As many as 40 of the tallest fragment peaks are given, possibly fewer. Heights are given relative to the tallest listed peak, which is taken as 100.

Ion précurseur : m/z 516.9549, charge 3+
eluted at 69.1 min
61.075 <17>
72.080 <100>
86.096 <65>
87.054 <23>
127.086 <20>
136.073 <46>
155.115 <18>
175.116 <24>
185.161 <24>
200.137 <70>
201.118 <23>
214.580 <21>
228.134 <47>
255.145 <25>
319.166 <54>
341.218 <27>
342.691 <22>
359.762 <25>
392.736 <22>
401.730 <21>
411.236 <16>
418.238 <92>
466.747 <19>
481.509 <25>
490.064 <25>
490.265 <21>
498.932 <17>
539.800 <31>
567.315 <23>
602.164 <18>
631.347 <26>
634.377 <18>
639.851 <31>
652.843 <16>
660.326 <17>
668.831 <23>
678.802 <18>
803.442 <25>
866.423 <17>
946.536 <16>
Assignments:
| m/z | ion |
|---|---|
| 175.116 | y1 +R |
| 418.238 | y4 +VGS |
| 631.347 | y6 +NV |
| 401.730 | y7^2+ +K[Carbamyl] |
| 228.134 | b2 +NL |
| 341.218 | b3 +L |
| 652.843 | y12-17^2+ |
| 567.315 | b6-17 |
| 87.054 | a1 |
| 200.137 | a2 |
| 72.080 | imm. V |
| 86.096 | imm. L/I |
Top hit: NLLSVGYK[Carbamyl]NVVGSR [0.40]; or something unlisted [0.60]

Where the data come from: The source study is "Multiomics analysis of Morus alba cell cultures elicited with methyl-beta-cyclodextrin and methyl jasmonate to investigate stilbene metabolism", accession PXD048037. The sample was sourced from Morus alba. The sample: material: suspension culture cells; extract: total protein, phenol extraction, tryptic digest. The sample was digested using trypsin. Fragmentation by CID; spectra measured on 6550 iFunnel Q-TOF LC/MS.